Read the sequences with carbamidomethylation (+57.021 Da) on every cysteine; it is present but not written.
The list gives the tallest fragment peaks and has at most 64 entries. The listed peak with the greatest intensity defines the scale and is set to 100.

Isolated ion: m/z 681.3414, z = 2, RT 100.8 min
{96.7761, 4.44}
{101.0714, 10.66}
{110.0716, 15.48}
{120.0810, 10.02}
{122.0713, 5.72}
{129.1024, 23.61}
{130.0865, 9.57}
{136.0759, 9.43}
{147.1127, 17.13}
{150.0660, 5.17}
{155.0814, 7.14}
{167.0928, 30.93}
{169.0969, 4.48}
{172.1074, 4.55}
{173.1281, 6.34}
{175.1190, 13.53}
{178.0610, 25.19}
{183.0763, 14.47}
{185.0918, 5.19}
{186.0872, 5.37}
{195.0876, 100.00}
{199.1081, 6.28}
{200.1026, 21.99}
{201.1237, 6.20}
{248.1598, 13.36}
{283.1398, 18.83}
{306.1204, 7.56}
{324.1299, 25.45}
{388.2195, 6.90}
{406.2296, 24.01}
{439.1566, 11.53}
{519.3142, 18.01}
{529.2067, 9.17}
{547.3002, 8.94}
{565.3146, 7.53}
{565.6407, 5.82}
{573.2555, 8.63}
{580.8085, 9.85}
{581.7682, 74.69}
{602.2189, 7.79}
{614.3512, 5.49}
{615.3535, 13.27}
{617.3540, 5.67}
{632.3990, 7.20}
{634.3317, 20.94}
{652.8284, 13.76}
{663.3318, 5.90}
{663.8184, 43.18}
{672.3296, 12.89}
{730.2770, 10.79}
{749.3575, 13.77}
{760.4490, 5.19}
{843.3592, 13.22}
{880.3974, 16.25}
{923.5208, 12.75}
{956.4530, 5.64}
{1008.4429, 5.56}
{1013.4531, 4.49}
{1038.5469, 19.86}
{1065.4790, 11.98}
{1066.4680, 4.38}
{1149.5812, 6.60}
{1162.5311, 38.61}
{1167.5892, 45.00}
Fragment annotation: 101.0714 (Q immonium); 110.0716 (H immonium); 129.1024 (y1-18); 130.0865 (y1-17); 136.0759 (Y immonium); 147.1127 (y1); 167.0928 (a2); 195.0876 (b2); 248.1598 (y2); 306.1204 (b3-18); 324.1299 (b3); 388.2195 (y4-18); 406.2296 (y4); 439.1566 (b4); 519.3142 (y5); 602.2189 (b5); 632.3990 (y6); 652.8284 (y11^2+); 672.3296 (p-18^2+); 730.2770 (b6); 760.4490 (y7); 843.3592 (b7); 923.5208 (y8); 956.4530 (b8); 1038.5469 (y9); 1149.5812 (y10-18); 1167.5892 (y10)
Candidate: GHEDYQILGTTK
Confidence: confident
Other candidates: none in contention
Modifications: none | Theoretical neutral mass: 1360.6623 Da | Intensity explained: 50% | Bond coverage: 10 of 11 | Residues the ladder does not order: G9-T10

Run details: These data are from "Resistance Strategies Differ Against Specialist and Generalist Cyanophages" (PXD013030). Conditions of this sample: organism: Synechococcus; treatment: cyanophage infection. Digested with trypsin. The peptide ions were fragmented by HCD; the mass spectrometer was Q Exactive.